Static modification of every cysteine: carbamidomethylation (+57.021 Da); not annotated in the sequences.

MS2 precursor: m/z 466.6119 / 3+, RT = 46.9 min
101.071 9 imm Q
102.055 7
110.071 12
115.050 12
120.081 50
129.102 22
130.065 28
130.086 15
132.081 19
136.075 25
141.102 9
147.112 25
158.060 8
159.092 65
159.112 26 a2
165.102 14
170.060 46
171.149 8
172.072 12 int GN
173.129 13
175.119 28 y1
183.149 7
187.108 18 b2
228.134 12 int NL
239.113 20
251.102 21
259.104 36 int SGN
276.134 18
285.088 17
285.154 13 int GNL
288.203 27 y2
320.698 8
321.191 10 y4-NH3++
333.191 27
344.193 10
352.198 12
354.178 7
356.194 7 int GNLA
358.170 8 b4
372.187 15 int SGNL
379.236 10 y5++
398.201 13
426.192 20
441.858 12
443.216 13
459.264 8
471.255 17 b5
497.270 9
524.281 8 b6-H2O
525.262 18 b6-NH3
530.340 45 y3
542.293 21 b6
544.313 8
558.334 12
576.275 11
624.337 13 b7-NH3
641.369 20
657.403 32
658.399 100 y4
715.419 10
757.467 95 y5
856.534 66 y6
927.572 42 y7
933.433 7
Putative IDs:
1. VSGNLAVVQK[GG]LR - near certain, 99%
Chemical formula: C60H108N20O18; Theoretical neutral mass: 1396.8150 Da; Error: -0.8 ppm; Cleavages seen: 9 of 11; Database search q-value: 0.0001; Precursor neutral mass: 1396.814 Da; Residues whose order the peaks leave open: V1-S2, G3-N4

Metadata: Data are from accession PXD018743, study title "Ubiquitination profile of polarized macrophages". The sample was taken from Mus musculus. Conditions of this sample: material: macrophages; treatment: lipopolysaccharide; extract: K-ε-GG ubiquitin remnant peptide enrichment. Digestion: trypsin. Instrument used: Q Exactive. Fragmentation used: HCD.